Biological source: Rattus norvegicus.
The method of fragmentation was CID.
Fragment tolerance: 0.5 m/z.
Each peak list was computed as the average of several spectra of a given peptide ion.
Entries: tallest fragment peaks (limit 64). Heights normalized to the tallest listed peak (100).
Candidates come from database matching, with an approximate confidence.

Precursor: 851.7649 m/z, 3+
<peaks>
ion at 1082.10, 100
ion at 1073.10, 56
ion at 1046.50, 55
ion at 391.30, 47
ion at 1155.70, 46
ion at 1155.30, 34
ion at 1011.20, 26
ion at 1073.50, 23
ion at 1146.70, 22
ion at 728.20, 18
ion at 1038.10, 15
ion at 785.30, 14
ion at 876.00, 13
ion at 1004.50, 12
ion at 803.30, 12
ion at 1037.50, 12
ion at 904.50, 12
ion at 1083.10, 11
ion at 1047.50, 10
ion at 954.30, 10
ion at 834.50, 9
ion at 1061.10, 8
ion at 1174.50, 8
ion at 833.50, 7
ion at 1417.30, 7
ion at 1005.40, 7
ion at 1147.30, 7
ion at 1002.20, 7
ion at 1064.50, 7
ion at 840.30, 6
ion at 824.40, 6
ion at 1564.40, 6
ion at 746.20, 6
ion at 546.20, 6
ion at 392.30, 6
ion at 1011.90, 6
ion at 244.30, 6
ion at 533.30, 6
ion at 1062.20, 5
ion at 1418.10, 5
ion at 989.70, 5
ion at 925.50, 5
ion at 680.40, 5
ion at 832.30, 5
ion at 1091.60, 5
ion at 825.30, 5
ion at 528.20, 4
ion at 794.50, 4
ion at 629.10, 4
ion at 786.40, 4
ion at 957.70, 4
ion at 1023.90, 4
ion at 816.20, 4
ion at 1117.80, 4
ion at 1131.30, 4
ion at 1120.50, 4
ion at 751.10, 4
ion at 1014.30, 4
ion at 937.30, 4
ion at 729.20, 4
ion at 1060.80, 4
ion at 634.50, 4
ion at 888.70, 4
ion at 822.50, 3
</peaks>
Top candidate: ATM(ox)LLTVGGTAYAIYM(ox)LAM(ox)AAFPK (0.99)
Modifications: oxidation on M3, oxidation on M16 and oxidation on M19 | Chemical formula: C116H185N25O33S3 | Matched intensity: 66% | Bonds covered: 12 of 23 | Order taken from the database: A1-M3, G9-I14, Y15-A18, P23-K24
Peak labels:
b21++ 1082.10
b21-H2O++ 1073.10
b20++ 1046.50
y3 391.30
b22++ 1155.70
b19++ or y9 1011.20
b22-H2O++ 1146.70
b7-H2O 728.20
b8-H2O 785.30
y16++ 876.00
y19++ or a11 1004.50
b8 803.30
b20-H2O++ 1037.50
y17++ 904.50
y18++ 954.30
y20++ 1061.10
y10 1174.50
b7 746.20
b5 546.20
y3 13C 392.30
y5 533.30
b5-H2O 528.20
b8-H2O 13C 786.40
y21++ 1117.80
b18++ 937.30
b7-H2O 13C 729.20